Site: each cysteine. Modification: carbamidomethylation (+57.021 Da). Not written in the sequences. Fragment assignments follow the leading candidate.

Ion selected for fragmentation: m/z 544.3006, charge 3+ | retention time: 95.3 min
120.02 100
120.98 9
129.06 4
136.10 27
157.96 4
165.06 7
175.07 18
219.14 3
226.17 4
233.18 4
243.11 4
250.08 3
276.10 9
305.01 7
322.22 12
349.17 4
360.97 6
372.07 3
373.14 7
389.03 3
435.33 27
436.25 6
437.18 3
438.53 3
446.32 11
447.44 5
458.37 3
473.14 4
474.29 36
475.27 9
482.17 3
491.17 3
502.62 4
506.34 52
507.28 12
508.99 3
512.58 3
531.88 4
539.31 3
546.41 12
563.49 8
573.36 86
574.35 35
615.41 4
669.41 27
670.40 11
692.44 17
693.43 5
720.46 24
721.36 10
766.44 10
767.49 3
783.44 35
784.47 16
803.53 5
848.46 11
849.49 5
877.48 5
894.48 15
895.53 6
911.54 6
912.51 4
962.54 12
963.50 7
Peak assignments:
120.02	immonium F
129.06	a1
136.10	immonium Y
175.07	y1
322.22	y2
360.97	b6^2
435.33	y3
436.25	y3+i
446.32	a4
474.29	b4
475.27	b4+i
506.34	y4
507.28	y4+i
563.49	b9^2
573.36	b5
574.35	b5+i
669.41	y5
670.40	y5+i
720.46	b6
721.36	b6+i
766.44	y6-NH3
767.49	y6-NH3+i
783.44	y6
784.47	y6+i
848.46	b7
849.49	b7+i
894.48	y7-NH3
895.53	y7-NH3+i
911.54	y7
912.51	y7+i
962.54	b8
963.50	b8+i
Proposed sequence: RIGFVFQNYALFR
Confidence: firm
Theoretical neutral mass: 1629.8780 Da
Intensity explained: 80%
Backbone bonds with an ion: 9 of 12
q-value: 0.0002

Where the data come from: The study's record names Rhizobium sp. Leaf68 and Sphingomonas sp. Leaf257. The digesting enzyme was trypsin. The peptide ions were fragmented by HCD; the mass spectrometer was Orbitrap Fusion. Fragment m/z values are accurate only to about 0.5.